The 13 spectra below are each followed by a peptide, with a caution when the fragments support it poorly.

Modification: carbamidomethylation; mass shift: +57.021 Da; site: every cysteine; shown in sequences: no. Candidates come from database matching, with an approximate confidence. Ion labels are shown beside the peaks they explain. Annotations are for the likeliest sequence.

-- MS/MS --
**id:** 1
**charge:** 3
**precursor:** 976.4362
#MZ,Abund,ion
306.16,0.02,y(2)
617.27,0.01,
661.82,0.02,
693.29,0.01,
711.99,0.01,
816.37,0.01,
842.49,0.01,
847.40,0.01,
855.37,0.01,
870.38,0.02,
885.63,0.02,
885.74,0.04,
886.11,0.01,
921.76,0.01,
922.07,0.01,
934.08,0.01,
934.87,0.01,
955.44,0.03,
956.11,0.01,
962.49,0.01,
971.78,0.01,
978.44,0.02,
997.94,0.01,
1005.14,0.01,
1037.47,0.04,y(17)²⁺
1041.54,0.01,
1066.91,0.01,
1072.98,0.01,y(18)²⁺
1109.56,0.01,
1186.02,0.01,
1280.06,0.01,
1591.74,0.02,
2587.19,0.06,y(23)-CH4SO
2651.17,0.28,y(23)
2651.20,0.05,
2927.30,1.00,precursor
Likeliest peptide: FEPGQSHAGVVQYSHNQM[+15.9949]QEHVDMR
Confidence: 55%

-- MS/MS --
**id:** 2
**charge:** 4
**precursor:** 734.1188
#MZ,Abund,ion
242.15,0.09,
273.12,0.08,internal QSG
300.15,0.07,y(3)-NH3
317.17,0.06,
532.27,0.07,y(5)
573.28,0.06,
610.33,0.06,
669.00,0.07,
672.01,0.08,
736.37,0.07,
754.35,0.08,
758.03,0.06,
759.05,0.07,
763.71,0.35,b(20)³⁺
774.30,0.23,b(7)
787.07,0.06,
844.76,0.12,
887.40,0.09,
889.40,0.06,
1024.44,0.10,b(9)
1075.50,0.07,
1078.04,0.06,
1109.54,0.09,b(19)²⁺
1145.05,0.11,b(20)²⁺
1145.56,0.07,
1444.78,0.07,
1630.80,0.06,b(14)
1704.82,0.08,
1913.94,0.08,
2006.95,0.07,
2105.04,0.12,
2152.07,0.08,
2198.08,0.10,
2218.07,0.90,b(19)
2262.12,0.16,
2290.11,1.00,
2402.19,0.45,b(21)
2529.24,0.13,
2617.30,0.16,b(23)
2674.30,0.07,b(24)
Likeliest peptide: HGFSETDIHILKHDLTCVNALQSGQI
Confidence: 90%
Calculated mass: 2932.4501 Da; Error: -1.4 ppm; Cleavages seen: 8 of 25; Residues whose order the peaks leave open: H1-D7, I8-H9, I10-D14, L15-N19, Q22-S23, Q25-I26

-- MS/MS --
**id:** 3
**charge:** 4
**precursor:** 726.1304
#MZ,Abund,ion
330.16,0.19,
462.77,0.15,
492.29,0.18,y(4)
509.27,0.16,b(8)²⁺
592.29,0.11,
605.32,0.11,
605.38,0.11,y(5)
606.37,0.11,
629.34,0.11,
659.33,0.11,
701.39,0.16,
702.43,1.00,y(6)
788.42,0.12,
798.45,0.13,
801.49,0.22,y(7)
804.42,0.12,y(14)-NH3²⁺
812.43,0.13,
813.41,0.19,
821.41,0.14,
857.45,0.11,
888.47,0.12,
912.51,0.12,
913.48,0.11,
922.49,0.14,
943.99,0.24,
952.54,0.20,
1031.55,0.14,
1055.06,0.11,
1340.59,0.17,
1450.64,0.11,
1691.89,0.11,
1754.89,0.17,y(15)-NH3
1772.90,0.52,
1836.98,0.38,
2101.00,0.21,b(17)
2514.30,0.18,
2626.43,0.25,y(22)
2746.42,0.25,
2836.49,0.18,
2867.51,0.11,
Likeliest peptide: M[+15.9949]QLDRPFLIFIQDHTNDVPLFLGR
Confidence: 90%
Calculated mass: 2900.5007 Da; Error: -2.8 ppm; Cleavages seen: 6 of 23; Residues whose order the peaks leave open: M1-Q2, L3-L8, I9-D17, F21-R24

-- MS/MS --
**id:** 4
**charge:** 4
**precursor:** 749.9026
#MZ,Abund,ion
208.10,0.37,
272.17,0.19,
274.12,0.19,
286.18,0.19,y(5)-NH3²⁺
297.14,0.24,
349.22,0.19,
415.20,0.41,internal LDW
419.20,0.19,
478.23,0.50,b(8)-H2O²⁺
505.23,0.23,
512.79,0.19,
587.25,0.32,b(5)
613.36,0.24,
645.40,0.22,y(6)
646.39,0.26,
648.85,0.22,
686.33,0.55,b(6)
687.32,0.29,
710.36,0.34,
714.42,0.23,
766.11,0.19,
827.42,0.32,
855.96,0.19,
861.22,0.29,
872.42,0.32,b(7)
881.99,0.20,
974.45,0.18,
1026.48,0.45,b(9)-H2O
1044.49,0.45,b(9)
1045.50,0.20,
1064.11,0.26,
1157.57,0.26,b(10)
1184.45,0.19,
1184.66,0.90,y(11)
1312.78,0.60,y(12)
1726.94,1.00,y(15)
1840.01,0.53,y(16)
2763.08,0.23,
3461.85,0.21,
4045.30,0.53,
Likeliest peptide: AHSYQVWTALLDWLKPNSQLGIQTVK
Confidence: 90%
Calculated mass: 2995.5920 Da; Error: -3.6 ppm; Cleavages seen: 9 of 25; Residues whose order the peaks leave open: A1-Q5, T8-A9, D12-L14, P16-L20, G21-K26

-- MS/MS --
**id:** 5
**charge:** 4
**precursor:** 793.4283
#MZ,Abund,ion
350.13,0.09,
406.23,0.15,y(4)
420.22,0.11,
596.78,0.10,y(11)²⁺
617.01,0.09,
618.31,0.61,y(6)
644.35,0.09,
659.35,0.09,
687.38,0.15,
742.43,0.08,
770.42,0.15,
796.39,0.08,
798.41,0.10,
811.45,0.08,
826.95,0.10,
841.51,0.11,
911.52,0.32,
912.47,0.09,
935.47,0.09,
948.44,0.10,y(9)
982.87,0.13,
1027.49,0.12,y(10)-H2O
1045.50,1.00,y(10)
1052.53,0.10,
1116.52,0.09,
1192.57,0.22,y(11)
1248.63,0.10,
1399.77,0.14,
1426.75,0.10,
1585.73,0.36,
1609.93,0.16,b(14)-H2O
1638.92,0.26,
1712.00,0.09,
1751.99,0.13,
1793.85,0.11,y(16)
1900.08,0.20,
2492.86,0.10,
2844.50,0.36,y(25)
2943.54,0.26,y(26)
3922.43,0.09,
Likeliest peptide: NIVLIQLHHPVIYSTHIFPACVPDGTTK
Confidence: 90%
Calculated mass: 3169.6747 Da; Error: +3.0 ppm; Cleavages seen: 8 of 27; Residues whose order the peaks leave open: N1-I2, L4-I12, Y13-I17, A20-V22, P23-D24, G25-K28

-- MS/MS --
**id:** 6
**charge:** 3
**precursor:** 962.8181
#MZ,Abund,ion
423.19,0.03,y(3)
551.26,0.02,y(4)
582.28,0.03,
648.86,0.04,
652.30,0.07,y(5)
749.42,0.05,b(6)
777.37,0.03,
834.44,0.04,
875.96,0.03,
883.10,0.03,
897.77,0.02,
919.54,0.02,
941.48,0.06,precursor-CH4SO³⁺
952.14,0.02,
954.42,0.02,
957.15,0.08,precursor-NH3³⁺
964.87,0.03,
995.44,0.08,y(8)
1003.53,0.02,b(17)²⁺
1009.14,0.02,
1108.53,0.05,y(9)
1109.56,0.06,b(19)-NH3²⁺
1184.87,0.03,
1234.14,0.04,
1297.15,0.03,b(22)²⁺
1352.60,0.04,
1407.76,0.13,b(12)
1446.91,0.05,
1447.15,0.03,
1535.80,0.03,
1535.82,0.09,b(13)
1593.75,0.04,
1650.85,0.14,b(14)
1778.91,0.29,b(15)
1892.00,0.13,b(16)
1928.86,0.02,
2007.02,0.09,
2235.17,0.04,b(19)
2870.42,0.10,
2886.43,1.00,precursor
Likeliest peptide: LQEHLKPYAVDLQDQINTQTQEM[+15.9949]K
Confidence: 90%
Calculated mass: 2885.4229 Da; Error: +3.3 ppm; Cleavages seen: 11 of 23; Residues whose order the peaks leave open: L1-K6, P7-L12, T18-Q19, M23-K24

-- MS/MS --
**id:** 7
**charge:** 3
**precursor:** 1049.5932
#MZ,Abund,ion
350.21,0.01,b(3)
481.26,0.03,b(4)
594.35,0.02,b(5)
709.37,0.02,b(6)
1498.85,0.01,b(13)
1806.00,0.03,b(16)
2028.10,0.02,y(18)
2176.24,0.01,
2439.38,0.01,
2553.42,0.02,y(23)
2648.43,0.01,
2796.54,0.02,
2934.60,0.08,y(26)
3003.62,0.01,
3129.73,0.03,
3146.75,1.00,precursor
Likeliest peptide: VLHMLDAILLHIEGHLQGLASQQQIQIK
Confidence: 90%
Calculated mass: 3145.7434 Da; Error: +4.6 ppm; Cleavages seen: 8 of 27; Residues whose order the peaks leave open: V1-L2, A7-L10, H11-E13, G14-L16, Q17-K28

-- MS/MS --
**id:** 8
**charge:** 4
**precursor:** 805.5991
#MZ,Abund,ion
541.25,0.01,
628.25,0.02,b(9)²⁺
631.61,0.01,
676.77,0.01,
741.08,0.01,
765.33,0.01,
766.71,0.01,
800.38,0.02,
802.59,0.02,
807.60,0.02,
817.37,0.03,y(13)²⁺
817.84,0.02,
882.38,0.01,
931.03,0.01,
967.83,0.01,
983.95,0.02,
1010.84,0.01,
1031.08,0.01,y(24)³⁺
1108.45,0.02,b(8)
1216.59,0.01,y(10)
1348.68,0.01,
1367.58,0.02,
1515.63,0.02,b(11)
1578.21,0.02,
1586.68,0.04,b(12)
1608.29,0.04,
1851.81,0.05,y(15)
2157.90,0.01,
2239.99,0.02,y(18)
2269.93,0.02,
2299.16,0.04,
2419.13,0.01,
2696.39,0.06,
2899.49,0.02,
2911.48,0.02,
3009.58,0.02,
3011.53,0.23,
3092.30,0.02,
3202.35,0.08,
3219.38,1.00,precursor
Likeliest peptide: KYCEHDFQM[+15.9949]LFAPCCHQCGEFIIGR
Confidence: 90%
Calculated mass: 3218.3653 Da; Error: +0.6 ppm; Cleavages seen: 8 of 24; Residues whose order the peaks leave open: Y2-F7, P13-C15, H16-R25

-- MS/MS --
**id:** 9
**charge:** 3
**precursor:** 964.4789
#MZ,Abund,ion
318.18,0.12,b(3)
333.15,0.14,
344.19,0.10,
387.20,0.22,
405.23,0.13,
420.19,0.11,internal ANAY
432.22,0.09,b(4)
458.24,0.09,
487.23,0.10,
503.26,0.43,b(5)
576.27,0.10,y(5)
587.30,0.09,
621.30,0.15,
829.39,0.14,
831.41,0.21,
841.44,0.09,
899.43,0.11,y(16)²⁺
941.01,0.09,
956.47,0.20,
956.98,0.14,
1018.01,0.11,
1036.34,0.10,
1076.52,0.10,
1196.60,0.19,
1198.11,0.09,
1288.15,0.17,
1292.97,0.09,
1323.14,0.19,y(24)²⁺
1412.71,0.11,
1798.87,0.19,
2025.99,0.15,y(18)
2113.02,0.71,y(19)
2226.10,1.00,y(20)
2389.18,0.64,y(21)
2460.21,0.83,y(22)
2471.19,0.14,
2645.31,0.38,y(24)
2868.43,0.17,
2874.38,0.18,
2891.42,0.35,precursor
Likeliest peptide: VFANAYLSDLGGCIKALKYCAGWADK
Confidence: 90%
Calculated mass: 2890.4146 Da; Error: +0.1 ppm; Cleavages seen: 9 of 25; Residues whose order the peaks leave open: V1-F2, D9-L10, G11-A21, G22-K26

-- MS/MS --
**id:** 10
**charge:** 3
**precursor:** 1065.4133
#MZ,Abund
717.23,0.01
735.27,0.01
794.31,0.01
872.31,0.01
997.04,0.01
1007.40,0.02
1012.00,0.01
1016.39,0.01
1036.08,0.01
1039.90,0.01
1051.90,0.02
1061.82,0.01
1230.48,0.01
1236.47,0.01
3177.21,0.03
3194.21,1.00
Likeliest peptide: no peptide assigned

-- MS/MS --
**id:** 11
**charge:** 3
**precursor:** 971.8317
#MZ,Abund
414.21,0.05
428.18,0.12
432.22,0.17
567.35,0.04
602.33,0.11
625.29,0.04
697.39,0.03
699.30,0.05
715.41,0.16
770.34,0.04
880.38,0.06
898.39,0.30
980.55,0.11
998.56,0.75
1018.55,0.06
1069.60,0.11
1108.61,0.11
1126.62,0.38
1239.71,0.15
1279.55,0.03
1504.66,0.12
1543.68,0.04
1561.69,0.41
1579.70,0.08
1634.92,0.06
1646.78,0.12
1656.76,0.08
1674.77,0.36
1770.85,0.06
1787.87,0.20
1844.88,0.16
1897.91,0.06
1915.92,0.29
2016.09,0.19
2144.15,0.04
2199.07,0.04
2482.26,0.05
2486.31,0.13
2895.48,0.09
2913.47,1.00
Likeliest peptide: none found

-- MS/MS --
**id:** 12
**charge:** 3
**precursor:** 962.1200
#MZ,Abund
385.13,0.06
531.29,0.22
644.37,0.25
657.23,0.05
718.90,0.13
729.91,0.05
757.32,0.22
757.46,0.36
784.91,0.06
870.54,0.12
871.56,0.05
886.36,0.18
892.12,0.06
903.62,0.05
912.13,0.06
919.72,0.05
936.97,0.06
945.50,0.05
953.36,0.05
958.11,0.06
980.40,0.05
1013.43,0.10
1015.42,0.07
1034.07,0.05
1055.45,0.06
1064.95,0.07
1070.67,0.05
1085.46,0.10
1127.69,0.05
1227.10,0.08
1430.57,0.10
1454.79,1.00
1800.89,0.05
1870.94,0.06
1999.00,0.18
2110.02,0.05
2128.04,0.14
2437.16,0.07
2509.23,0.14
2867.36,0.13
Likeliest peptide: not identified

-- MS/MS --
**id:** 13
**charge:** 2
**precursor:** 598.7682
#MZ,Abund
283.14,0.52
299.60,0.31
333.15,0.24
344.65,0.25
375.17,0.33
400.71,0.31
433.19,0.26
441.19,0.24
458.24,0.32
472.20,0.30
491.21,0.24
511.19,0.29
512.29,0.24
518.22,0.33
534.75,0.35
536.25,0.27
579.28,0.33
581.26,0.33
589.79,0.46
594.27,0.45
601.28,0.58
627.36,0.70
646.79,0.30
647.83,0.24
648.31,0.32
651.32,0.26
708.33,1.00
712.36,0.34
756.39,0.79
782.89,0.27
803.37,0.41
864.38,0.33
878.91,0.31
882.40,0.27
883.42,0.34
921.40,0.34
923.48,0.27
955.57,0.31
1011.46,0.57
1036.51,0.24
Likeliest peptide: not identified

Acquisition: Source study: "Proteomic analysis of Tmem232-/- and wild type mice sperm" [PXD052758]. The sample was prepared from Mus musculus. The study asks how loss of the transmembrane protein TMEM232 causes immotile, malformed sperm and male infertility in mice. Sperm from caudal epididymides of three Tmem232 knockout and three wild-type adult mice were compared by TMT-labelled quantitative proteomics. Proteins were subjected to digestion with trypsin. Source instrument: timsTOF Pro. Where isotope peaks gave a fragment's charge, it was converted to its singly charged m/z.